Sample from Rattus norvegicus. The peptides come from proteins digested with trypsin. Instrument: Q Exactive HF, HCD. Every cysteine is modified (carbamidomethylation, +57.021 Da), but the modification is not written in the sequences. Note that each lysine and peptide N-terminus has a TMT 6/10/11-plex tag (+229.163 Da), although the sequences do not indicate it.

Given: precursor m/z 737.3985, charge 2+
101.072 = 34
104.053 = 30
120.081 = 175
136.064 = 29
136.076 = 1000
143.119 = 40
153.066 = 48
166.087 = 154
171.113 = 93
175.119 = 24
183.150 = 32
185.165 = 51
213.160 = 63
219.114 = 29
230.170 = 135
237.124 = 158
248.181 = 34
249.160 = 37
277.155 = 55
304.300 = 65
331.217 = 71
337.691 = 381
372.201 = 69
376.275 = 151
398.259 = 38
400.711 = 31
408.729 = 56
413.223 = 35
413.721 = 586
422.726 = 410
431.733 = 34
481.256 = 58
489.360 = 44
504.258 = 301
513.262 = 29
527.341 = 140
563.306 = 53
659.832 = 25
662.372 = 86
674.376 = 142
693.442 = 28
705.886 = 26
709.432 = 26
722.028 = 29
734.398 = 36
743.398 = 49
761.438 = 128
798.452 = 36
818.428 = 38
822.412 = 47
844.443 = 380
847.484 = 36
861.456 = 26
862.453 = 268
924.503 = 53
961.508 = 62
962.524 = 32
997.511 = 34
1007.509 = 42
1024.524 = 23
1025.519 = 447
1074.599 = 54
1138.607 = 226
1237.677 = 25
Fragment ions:
- immonium M, 104.053
- immonium F, 120.081
- immonium Y, 136.076
- VA-CO internal, 143.119
- y1, 166.087
- VA internal, 171.113
- LV-CO internal, 185.165
- LV internal, 213.160
- y2-H2O, 219.114
- whole tag, 230.170
- y2, 237.124
- YL-CO internal, 249.160
- YL internal, 277.155
- b1, 331.217
- b3, 527.341
- b4, 674.376
- b5-H2O, 743.398
- b6-H2O, 844.443
- b6, 862.453
- b7-H2O, 1007.509
- b7, 1025.519
- b8-CH4SO, 1074.599
- b8, 1138.607
- b9, 1237.677
Putative peptide: TPVM[+15.9949]STYLVAF
Est. probability: 0.99
Modifications: oxidation on M4; Molecular formula: C66[13C]4H109N12[15N]O19S; Calculated mass: 1472.7788 Da; Precursor error: +2.5 ppm; Share of listed intensity explained: 54%; Source protein: Aminopeptidase (Npepps, F1M9V7); Protein positions: 239-249; Taxon: Rattus norvegicus; Termini: one end was not made by the enzyme